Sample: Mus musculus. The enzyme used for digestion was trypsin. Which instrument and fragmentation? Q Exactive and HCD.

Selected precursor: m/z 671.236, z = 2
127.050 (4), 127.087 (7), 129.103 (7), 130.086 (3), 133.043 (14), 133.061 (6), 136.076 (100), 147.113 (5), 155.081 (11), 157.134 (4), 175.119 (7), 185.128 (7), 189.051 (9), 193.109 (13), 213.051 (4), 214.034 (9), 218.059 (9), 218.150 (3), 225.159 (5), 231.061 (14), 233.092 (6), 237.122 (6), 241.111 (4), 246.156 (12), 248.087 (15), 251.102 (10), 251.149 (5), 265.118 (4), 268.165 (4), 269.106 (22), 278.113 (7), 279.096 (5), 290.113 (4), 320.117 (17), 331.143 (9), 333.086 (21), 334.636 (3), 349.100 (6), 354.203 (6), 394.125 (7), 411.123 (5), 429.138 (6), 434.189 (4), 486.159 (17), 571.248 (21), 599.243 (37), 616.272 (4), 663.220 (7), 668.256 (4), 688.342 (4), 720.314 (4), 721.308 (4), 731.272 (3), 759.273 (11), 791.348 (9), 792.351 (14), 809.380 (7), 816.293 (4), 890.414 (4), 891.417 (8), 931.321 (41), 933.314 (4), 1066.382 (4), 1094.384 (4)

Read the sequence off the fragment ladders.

For precursor m/z 671.236 and charge 2+: neutral mass 1340.457 Da.

b ions in order from the N-terminus, measured from a proton (1.007):
b2 269.106: +268.099 = a gap consistent with H + M
b3 429.138: +160.032 = C(+57.02)
b4 486.159: +57.021 = G
b5 599.243: +113.084 = L/I
b6 759.273: +160.030 = C(+57.02)
b7 816.293: +57.020 = G
b8 931.321: +115.028 = D
b9 1094.384: +163.063 = Y
From the final b ion to the full peptide (MH+, water subtracted): 229.07 = a gap consistent with D + N

Reading, N- to C-terminus: [gap 268.099]C(cam)GLC(cam)GDY[gap 229.07] (unresolved stretches are given as masses). I and L are not distinguished.

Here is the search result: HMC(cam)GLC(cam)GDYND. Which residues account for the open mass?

268.099: HM, 268.099 by calculation
229.07: ND, 229.070 by calculation
Peptide mass: 1340.458 Da (calculated).

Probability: 99%
Assigned peaks: 136.076 immonium Y | 931.321 b8 | 599.243 b5 | 269.106 b2 | 333.086 internal C(cam)GD | 571.248 a5 | 486.159 b4 | 248.087 y2 | 231.061 y2-NH3 | 133.043 immonium C(cam) | 759.273 b6 | 251.102 internal DY-CO | 331.143 internal C(cam)GL | 218.059 internal C(cam)G | 394.125 y3-NH3 | 278.113 internal YN | 429.138 b3 | 349.100 internal MC(cam)G | 279.096 internal DY | 411.123 b3-H2O | 241.111 a2 | 1094.384 b9 | 1066.382 a9 | 816.293 b7